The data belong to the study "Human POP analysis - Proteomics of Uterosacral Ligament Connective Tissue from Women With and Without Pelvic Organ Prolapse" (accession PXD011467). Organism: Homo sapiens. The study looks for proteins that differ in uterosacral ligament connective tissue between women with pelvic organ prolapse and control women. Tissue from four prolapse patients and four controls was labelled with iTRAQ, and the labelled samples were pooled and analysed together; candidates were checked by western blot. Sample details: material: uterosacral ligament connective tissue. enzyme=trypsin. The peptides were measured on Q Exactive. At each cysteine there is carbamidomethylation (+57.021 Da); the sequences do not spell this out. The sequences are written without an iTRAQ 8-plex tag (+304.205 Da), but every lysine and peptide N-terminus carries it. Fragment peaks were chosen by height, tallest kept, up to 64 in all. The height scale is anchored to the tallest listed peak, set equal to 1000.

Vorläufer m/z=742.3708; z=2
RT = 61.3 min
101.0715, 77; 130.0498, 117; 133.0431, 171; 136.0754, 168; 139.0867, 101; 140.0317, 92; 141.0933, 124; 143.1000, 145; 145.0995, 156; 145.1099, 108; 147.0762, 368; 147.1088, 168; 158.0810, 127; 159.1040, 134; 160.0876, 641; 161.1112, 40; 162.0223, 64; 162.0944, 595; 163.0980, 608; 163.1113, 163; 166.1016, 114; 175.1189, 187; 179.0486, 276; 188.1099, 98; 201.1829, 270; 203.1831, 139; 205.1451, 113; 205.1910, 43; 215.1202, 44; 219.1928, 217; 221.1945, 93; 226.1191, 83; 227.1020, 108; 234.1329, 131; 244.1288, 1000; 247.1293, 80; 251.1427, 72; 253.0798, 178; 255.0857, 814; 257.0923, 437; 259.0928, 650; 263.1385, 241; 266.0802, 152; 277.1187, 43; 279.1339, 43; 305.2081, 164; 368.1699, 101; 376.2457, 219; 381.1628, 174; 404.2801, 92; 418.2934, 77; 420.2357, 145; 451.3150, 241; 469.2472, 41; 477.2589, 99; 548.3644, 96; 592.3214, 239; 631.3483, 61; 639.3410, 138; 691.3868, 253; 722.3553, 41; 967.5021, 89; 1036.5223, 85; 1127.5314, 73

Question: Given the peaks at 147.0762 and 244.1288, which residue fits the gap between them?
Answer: Here the gap is 97.0526, a match for proline (P) with its residue mass of 97.0528.

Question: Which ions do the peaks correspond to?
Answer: 101.0715 is Imm-Q, 130.0498 is y1-NH3, 133.0431 is Imm-C(cam), 147.0762 is y1, 226.1191 is y2-H2O, 227.1020 is y2-NH3, 244.1288 is y2, 420.2357 is b1, 592.3214 is b3, 691.3868 is b4, 967.5021 is b6, 1127.5314 is b7

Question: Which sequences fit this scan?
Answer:
  DTAVFECLPQ (0.99)

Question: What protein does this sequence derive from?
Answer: Beta-2-glycoprotein 1 (APOH, P02749), residues 168 to 177.

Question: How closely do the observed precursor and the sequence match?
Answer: Computed m/z 742.3738, giving -4.1 ppm error.